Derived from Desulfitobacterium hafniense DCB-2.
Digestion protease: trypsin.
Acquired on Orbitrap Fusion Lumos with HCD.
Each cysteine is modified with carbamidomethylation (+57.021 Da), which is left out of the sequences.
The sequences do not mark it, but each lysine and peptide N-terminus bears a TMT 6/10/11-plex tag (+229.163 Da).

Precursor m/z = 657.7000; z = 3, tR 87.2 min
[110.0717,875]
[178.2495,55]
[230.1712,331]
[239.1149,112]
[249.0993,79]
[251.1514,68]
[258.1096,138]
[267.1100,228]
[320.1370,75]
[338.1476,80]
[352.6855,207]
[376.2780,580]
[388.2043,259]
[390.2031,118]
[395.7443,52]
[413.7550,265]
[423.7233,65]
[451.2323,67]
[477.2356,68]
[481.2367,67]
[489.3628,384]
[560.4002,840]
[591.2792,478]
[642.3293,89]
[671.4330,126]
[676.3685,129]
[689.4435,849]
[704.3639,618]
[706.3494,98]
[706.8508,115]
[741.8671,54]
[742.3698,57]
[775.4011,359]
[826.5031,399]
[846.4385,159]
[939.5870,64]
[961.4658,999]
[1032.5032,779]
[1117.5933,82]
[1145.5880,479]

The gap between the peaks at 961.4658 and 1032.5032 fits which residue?
Gap 71.0374: alanine (A), residue mass 71.0371.

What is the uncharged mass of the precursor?
Neutral mass = 3 × (m/z − 1.00728) = 1970.078 Da.

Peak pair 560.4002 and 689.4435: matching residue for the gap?
The step is 129.0433; glutamate (E) has residue mass 129.0426 and matches it.

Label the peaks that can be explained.
y1 376.2780
y2 489.3628
y3 560.4002
y4 689.4435
y5 826.5031
y5 2+ 413.7550
y6 939.5870
b1 390.2031
b2 477.2356
b3 591.2792
b4 704.3639
b5 775.4011
b6 846.4385
b7 961.4658
b8 1032.5032
b9 1145.5880
b11 2+ 706.3494
b12 2+ 741.8671
y4-H2O 671.4330
a4 676.3685
a9 1117.5933
int HE-CO 239.1149
int HE-H2O 249.0993
int LH 251.1514
int AAD 258.1096
int HE 267.1100
int HEA-H2O 320.1370
int HEA 338.1476
int ALHE 451.2323
imm H 110.0717
intact tag 230.1712
b11 2+ M+1 706.8508
b12 2+ M+1 742.3698

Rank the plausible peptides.
CSNLAADALHEAIK
Reliability: 0.99

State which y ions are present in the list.
y1, y2, y3, y4, y5 and y6.

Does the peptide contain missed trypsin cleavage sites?
Missed cleavages: none.

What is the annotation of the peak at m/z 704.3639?
The signal at m/z 704.3639 corresponds to b4, namely the first 4 residues (CSNL), charge 1+.